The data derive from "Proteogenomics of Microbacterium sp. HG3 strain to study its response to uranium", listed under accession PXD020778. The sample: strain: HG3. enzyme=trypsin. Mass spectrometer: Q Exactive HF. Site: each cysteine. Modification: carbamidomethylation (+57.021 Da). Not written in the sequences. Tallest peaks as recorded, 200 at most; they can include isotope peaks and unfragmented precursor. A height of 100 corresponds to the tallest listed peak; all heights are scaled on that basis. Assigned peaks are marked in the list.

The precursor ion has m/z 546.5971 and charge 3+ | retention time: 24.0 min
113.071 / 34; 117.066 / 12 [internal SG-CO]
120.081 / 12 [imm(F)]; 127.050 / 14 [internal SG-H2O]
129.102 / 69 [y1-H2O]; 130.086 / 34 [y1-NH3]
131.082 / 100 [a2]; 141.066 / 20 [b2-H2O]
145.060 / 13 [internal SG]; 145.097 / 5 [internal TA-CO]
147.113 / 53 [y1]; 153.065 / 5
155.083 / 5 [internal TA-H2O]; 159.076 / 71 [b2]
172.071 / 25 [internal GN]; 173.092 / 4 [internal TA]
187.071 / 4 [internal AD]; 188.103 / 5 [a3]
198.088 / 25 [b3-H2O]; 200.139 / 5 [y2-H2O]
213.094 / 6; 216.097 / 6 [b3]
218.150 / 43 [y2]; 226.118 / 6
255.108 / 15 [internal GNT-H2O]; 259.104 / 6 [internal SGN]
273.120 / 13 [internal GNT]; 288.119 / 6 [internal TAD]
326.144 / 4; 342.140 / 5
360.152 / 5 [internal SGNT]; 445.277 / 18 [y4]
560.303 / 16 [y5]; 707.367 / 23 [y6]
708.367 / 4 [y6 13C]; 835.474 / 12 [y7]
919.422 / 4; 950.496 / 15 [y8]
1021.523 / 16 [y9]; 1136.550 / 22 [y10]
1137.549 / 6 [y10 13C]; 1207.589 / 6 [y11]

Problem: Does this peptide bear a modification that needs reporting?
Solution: Nope.

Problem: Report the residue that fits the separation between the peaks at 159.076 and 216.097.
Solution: Gap of 57.021 observed, consistent with residue mass 57.021 for glycine (G).

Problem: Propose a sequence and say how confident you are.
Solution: ASGNTADADKFDNLAK
ID confidence: 0.99

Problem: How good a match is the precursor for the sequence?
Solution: Taking 546.5970 as the calculated m/z, the error equals +0.1 ppm.

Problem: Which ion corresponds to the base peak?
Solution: The annotation at m/z 131.082 is a2, which stands for the first 2 residues (AS), charge 1+, minus CO.

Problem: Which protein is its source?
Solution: PspA/IM30 family protein (NMQ05_11045, A0ACD4B208, Microbacterium maritypicum), residues 90 to 105 (shared; other genes: 2).